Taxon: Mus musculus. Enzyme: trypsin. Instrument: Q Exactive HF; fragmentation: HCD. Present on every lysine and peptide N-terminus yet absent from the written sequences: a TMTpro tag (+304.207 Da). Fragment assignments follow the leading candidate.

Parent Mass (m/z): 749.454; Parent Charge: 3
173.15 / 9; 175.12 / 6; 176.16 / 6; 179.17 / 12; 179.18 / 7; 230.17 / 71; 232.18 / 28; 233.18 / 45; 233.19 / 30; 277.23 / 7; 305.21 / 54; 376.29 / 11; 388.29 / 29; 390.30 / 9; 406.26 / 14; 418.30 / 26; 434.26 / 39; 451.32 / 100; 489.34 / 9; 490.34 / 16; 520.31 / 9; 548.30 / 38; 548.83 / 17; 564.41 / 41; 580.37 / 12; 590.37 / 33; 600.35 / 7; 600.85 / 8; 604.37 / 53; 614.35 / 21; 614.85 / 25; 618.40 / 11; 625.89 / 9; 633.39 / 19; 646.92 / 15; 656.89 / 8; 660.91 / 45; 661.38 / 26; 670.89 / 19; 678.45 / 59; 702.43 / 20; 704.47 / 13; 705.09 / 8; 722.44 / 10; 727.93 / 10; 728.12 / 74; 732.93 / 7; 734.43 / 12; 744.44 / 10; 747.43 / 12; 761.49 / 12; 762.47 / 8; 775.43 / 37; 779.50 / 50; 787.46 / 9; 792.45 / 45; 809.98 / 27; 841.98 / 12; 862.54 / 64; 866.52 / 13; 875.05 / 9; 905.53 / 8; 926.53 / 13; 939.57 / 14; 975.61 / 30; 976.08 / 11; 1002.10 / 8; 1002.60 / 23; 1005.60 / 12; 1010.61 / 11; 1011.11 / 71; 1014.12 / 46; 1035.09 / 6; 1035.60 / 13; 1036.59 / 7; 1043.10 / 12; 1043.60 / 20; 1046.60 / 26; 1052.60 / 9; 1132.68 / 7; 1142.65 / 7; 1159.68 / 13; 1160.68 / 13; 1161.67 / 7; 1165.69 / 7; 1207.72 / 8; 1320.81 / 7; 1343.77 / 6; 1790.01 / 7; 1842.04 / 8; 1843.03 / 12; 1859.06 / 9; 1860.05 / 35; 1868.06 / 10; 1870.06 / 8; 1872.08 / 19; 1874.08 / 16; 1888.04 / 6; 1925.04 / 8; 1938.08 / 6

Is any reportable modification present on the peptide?
Yes, it carries oxidation on M7.

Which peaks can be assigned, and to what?
y1 +K (451.32); y2 +L (564.41); y3 +N (678.45); y4 +T (779.50); y5 +M(+15.99) (926.53); b1 +E (434.26); b2 +N (548.30); b3 +L (661.38); b4 +N (775.43); b5 +K (1207.72); b5(2+) (604.37); b6 +L (1320.81); b6(2+) (660.91); b7(2+) +M(+15.99) (734.43); b9(2+) +TN (841.98); y4-18 (761.49); y4-17 (762.47); y5-64 (862.54); a1 (406.26); a3 (633.39); a4 (747.43); precursor-64(3+) (728.12); whole tag (305.21)

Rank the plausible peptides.
ENLNKLM(+15.99)TNLK (very strong)

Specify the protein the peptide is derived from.
Myosin-4 (Myh4, Q5SX39), residues 657 to 667; number of other genes with the same peptide: 1.

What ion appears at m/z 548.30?
The m/z 548.30 peak is b2, meaning the first 2 residues (EN), charge 1+.

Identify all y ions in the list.
y1, y2, y3, y4 and y5.

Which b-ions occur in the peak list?
b1, b2, b3, b4, b5, b6, b7 and b9.